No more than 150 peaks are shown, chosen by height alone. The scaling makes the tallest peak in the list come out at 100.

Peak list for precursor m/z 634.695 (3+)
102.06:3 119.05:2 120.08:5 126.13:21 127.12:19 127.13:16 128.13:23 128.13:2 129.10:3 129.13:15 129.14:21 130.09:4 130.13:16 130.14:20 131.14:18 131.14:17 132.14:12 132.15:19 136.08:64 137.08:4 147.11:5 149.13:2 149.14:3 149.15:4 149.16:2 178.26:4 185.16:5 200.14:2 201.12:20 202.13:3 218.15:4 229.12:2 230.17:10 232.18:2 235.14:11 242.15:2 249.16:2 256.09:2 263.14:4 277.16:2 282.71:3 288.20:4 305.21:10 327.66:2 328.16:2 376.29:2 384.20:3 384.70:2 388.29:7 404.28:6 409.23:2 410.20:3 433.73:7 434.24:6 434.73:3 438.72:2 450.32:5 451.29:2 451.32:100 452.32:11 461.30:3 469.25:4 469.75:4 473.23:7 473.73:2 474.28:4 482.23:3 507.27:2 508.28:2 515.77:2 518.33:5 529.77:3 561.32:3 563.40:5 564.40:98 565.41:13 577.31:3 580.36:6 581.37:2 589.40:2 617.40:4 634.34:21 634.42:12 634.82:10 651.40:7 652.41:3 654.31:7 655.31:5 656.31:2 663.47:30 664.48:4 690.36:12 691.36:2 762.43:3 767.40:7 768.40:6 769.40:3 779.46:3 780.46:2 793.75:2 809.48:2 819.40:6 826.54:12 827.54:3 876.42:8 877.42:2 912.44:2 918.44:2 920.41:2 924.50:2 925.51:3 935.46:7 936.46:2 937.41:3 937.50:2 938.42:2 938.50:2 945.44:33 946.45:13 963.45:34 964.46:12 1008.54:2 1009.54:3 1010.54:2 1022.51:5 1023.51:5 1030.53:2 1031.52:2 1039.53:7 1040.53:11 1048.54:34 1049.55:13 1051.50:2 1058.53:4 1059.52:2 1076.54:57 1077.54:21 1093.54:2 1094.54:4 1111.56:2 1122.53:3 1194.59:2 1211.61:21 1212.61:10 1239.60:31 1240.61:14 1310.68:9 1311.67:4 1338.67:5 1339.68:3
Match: RLGFSEEGSLYVLK[+304.2071] (confidence 0.99)
Theoretical neutral mass: 1901.0583 Da | Matched intensity: 76% | Backbone bonds with an ion: 10 of 13 | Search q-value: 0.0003 | Source protein: Calsequestrin-2 (Casq2, O09161) | Protein's organism: Mus musculus
Peak labels: 102.06 [E immonium], 120.08 [F immonium], 126.13 [reporter], 127.12 [reporter], 127.13 [reporter], 128.13 [reporter], 128.13 [reporter], 129.13 [reporter], 129.14 [reporter], 130.13 [reporter], 130.14 [reporter], 131.14 [reporter], 131.14 [reporter], 132.14 [reporter], 132.15 [reporter], 136.08 [Y immonium], 137.08 [Y immonium iso1], 201.12 [SL internal], 202.13 [SL internal iso1], 235.14 [YV-CO internal], 249.16 [LY-CO internal], 263.14 [YV internal], 277.16 [LY internal], 282.71 [y2 2+], 305.21 [whole tag], 410.20 [b7 2+], 438.72 [b8 2+], 451.32 [y1], 452.32 [y1 iso1], 473.23 [b9-H2O 2+], 473.73 [b9-H2O 2+ iso1], 474.28 [b4], 482.23 [b9 2+], 529.77 [b10-H2O 2+], 561.32 [b5], 564.40 [y2], 565.41 [y2 iso1], 663.47 [y3], 664.48 [y3 iso1], 690.36 [b6], 691.36 [b6 iso1], 819.40 [b7], 826.54 [y4], 827.54 [y4 iso1], 876.42 [b8], 877.42 [b8 iso1], 935.46 [a9], 936.46 [a9 iso1], 945.44 [b9-H2O], 946.45 [b9-H2O iso1], 963.45 [b9], 964.46 [b9 iso1], 1048.54 [a10], 1049.55 [a10 iso1], 1058.53 [b10-H2O], 1059.52 [b10-H2O iso1], 1076.54 [b10], 1077.54 [b10 iso1], 1211.61 [a11], 1212.61 [a11 iso1], 1239.60 [b11], 1240.61 [b11 iso1], 1310.68 [a12], 1311.67 [a12 iso1], 1338.67 [b12], 1339.68 [b12 iso1]

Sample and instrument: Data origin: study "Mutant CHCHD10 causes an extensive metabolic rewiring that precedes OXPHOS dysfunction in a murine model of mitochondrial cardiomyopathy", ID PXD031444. The sample under study is from Mus musculus. The sample: material: heart. The proteins were cleaved with trypsin. MS instrument: Orbitrap Fusion Lumos | fragmentation: HCD.